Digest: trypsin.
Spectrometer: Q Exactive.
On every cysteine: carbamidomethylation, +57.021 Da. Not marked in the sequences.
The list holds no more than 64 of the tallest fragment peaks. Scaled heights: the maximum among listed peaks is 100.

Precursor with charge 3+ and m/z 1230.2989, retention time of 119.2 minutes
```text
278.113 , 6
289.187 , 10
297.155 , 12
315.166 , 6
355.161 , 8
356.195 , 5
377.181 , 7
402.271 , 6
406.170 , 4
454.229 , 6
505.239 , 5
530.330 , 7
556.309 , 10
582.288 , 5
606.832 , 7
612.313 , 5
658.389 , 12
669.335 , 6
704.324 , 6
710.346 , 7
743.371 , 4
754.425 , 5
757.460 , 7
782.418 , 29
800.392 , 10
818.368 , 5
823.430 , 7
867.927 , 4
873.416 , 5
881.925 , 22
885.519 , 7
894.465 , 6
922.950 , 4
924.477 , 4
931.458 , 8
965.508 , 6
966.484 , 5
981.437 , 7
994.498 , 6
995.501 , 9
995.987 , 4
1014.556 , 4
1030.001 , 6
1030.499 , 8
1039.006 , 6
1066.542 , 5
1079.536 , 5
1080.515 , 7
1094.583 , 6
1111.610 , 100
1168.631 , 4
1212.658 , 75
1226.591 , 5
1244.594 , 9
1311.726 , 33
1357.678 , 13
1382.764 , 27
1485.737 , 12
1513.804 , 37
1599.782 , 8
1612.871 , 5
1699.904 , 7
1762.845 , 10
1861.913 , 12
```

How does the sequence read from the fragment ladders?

Neutral precursor mass: 3687.875 Da, from m/z 1230.2989 at charge 3+.

y ions: C-terminus first, starting mass water plus a proton (19.018):
y? 289.187: +270.169 = an unresolved gap
y? 402.271: +113.084 = L/I
y? 530.330: +128.059 = Q
y? 658.389: +128.059 = Q
y? 757.460: +99.071 = V
y? 885.519: +128.059 = Q
y? 1014.556: +129.037 = E
y? 1111.610: +97.054 = P
y? 1212.658: +101.048 = T
y? 1311.726: +99.068 = V
y? 1382.764: +71.038 = A
y? 1513.804: +131.040 = M
y? 1612.871: +99.067 = V
y? 1699.904: +87.033 = S
Delta mass, final y ion to intact peptide (MH+): 1988.98 = an unresolved gap

b series, read from the N-terminus, beginning at a proton (1.007):
b? 612.313: +611.306 = an unresolved gap
b? 669.335: +57.022 = G
b? 782.418: +113.083 = L/I
b? 994.498: +212.080 = possibly D + P (order not shown)
b? 1244.594: +250.096 = possibly S + Y (order not shown)
b? 1357.678: +113.084 = L/I
b? 1485.737: +128.059 = Q
b? 1599.782: +114.045 = N
b? 1762.845: +163.063 = Y
b? 1861.913: +99.068 = V

The complement of y 1699.904 lies 128.07 from b 1861.913: Q

Reading, N- to C-terminus: <611.306>GL<212.080><250.096>LQNYVQSVMAVTPEQVQQL<270.169> (unresolved stretches are given as masses). L = Leu or Ile.

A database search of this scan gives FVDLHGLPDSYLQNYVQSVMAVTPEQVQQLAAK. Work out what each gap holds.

611.306: FVDLH, 611.307 by calculation
212.080: PD, 212.080 by calculation
250.096: SY, 250.095 by calculation
270.169: AAK, 270.169 by calculation
The whole peptide comes to 3687.861 Da, against 3687.875 measured.

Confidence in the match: firm, 99%
Peak assignments: 1111.610 -> y_10+, 1212.658 -> y_11+, 1513.804 -> y_14+, 1311.726 -> y_12+, 782.418 -> b_7+, 1382.764 -> y_13+, 881.925 -> b_15++, 1357.678 -> b_12+, 658.389 -> y_6+, 297.155 -> internal VQS-H2O, 1861.913 -> b_16+, 1485.737 -> b_13+, 289.187 -> y_3+, 800.392 -> b_14++, 556.309 -> y_10++, 1762.845 -> b_15+, 1244.594 -> b_11+, 1030.499 -> b_18-NH3++, 931.458 -> b_16++, 355.161 -> internal PEQ, 1599.782 -> b_14+, 530.330 -> y_5+, 606.832 -> y_11++, 885.519 -> y_8+, 377.181 -> internal NYV, 710.346 -> internal PEQVQQ, 1699.904 -> y_16+, 757.460 -> y_7+, 278.113 -> internal NY, 402.271 -> y_4+, 704.324 -> internal PDSYLQ, 994.498 -> b_9+, 315.166 -> internal VQS, 454.229 -> internal PEQV, 1030.001 -> b_18-H2O++, 1094.583 -> y_10-NH3+, 669.335 -> b_6+, 1039.006 -> b_18++, 873.416 -> b_15-NH3++, 582.288 -> internal PEQVQ, 505.239 -> internal QNYV, 1079.536 -> b_19-H2O++, 1612.871 -> y_15+, 754.425 -> a_7+, 612.313 -> b_5+, 1226.591 -> b_11-H2O+, 356.195 -> internal LQN, 406.170 -> internal QNY, 922.950 -> b_16-NH3++, 1014.556 -> y_9+, 743.371 -> b_13++